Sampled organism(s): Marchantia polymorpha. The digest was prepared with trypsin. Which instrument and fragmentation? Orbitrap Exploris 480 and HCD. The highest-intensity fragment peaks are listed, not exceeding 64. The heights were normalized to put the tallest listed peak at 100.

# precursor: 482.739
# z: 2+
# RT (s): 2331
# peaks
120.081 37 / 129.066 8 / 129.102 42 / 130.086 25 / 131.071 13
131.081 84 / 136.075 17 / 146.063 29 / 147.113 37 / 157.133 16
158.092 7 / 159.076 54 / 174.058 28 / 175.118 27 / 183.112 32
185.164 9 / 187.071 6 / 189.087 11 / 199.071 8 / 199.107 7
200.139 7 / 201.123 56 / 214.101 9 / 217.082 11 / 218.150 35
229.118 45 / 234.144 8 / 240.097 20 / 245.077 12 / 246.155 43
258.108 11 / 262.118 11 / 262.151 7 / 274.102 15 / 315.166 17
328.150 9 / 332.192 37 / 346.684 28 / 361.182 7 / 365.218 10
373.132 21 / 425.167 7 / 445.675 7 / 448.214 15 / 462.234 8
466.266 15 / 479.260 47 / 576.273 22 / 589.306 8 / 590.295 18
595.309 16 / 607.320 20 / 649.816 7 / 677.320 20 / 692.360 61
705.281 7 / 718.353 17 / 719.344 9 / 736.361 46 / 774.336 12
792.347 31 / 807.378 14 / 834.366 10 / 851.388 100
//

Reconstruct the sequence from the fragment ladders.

Precursor m/z 482.739 at 2+ works out to 963.463 Da neutral mass.

y series, C-terminal residue first, counted from water plus a proton (19.018):
y1 147.113: +128.095 = K
y2 218.150: +71.037 = A
y3 332.192: +114.042 = N
y4 479.260: +147.068 = F
y5 607.320: +128.060 = Q
y6 736.361: +129.041 = E
y7 851.388: +115.027 = D
Between the last y ion and the whole peptide (MH+): 113.08 = L/I

So the match is LDEQFNAK, and its mass works out to 963.466 Da. The masses do not tell L from I, so that choice is not read from the ladders.

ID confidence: very high
Peaks accounted for: 120.081 Imm-F | 129.102 y1-H2O | 130.086 y1-NH3 | 147.113 y1 | 200.139 y2-H2O | 201.123 a2 | 218.150 y2 | 229.118 b2 | 315.166 y3-NH3 | 332.192 y3 | 373.132 int DEQ | 462.234 y4-NH3 | 479.260 y4 | 590.295 y5-NH3 | 607.320 y5 | 718.353 y6-H2O | 736.361 y6 | 834.366 y7-NH3 | 851.388 y7